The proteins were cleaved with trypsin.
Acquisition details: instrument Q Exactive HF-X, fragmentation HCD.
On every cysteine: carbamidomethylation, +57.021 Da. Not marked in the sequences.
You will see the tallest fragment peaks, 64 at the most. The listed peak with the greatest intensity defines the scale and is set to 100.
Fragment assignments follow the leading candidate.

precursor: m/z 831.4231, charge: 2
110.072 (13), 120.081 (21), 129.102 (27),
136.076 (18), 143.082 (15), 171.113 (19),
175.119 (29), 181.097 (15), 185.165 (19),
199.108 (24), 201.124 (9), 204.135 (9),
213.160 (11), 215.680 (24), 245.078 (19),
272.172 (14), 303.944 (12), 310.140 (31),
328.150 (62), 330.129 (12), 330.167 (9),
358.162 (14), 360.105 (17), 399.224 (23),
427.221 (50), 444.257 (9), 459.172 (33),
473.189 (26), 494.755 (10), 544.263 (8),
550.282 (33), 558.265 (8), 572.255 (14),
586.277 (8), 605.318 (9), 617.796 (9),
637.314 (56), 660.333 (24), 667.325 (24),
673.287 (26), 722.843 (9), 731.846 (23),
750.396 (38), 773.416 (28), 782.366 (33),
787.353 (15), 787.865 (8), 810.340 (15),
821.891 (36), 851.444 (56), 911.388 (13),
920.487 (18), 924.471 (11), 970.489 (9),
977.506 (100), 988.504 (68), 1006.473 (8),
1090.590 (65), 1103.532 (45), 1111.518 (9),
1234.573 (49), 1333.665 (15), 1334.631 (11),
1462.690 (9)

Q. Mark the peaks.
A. 175.12 y1 +R, 272.17 y2 +P, 444.26 y4 +AT, 660.33 y6 +SE, 773.42 y7 +I, 920.49 y8 +F, 977.51 y9 +G, 1090.59 y10 +L, 330.13 b3 +VDD, 459.17 b4 +E, 572.26 b5 +I, 667.33 b6-H2O, 544.26 a5, 330.17 int(ISE), 358.16 int(DEI), 360.11 int(DDE), 473.19 int(DDEI), 120.08 Imm-F

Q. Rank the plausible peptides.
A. VDDEILGFISEATPR
ID confidence: 99%